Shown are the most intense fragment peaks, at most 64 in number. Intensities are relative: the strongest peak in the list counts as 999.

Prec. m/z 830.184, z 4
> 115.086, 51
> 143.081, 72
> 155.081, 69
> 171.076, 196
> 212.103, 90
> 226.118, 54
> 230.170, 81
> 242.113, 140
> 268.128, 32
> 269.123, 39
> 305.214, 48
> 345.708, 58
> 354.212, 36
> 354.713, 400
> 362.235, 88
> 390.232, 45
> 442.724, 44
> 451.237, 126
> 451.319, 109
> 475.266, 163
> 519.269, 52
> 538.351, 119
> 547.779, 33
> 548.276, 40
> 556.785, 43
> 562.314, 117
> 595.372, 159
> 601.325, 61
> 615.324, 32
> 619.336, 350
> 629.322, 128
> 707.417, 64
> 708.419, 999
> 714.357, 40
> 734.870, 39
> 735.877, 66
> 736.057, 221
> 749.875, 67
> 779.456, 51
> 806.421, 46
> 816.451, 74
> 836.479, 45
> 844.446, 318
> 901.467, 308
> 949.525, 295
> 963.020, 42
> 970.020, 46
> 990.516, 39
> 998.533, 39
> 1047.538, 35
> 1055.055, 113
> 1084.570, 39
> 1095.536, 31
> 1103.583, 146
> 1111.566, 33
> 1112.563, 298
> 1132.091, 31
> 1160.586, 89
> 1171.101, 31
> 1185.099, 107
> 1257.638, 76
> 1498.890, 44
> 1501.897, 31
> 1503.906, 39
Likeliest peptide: (tmtpro)-GP(ox)SGPQGPGGPP(ox)GP(ox)K(tmtpro)GNSGEP(ox)GAP(ox)GSK(tmtpro) [0.70] or something else [0.30]
Neutral mass: 3316.707 Da
Annotation: y1 at 451.319, y2 at 538.351, y3 at 595.372, y4 at 708.419, y4++ at 354.713, y5 at 779.456, y5++ at 390.232, y6 at 836.479, y7 at 949.525, y7++ at 475.266, y14++ at 970.020, y16++ at 1055.055, y17++ at 1103.583, y17+++ at 736.057, y18++ at 1132.091, y20+++ at 806.421, b1 at 362.235, b3 at 562.314, b4 at 619.336, b6 at 844.446, b7 at 901.467, b10 at 1112.563, b15++ at 963.020, b20++ at 1185.099, y4-H2O++ at 345.708, b4-H2O at 601.325, b10-NH3 at 1095.536, b19-H2O++ at 1111.566, a6 at 816.451, a10 at 1084.570, int P(ox)G-CO at 143.081, int GP at 155.081, int P(ox)G at 171.076, int GPG at 212.103, int PQ at 226.118, int SGP at 242.113, int GPP(ox) at 268.128, int GPGG at 269.123, intact tag at 305.214

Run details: The sample was prepared from Homo sapiens. Cleavage enzyme: trypsin. The spectra come from Orbitrap Exploris 480, and fragmentation was by HCD.